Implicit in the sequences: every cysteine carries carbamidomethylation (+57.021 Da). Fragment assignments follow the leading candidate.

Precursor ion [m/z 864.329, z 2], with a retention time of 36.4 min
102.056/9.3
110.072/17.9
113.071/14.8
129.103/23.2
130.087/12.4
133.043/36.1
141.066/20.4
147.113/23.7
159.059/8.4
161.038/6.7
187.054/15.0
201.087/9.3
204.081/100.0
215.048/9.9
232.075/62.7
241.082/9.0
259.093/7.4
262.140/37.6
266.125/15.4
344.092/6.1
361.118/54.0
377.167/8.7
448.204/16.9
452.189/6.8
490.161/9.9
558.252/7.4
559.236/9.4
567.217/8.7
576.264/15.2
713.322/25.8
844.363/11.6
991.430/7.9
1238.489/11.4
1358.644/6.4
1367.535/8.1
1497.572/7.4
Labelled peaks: 147.113 y1, 262.140 y2, 377.167 y3, 448.204 y4, 576.264 y5, 713.322 y6, 844.363 y7, 991.430 y8, 1238.489 y10, 1367.535 y11, 232.075 b2, 361.118 b3, 490.161 b4, 129.103 y1-H2O, 130.087 y1-NH3, 558.252 y5-H2O, 559.236 y5-NH3, 133.043 a1, 204.081 a2, 201.087 int. AE, 241.082 int. EE-H2O, 259.093 int. EE, 266.125 int. HQ, 452.189 int. HQAD, 102.056 immonium E, 110.072 immonium H
Interpretation: CAEESCFMHQADDK
Assignment confidence: very high
Formula: C68H102N20O27S3; Calculated mass: 1726.6385 Da; Backbone bonds with an ion: 11 of 13; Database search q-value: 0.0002; From protein: Complement C3 (C3, A0A9L0RG95); Position in protein: 1586-1599; Observed mass: 1726.643 Da; Stretches of unproven order: C1-A2, S5-C6

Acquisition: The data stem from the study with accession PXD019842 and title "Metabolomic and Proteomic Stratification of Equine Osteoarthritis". The sample under study is from Equus caballus. Conditions of this sample: material: synovial fluid; extract: ProteoMiner depleted. Peptides were generated by digestion with trypsin. The peptides were measured on Q Exactive.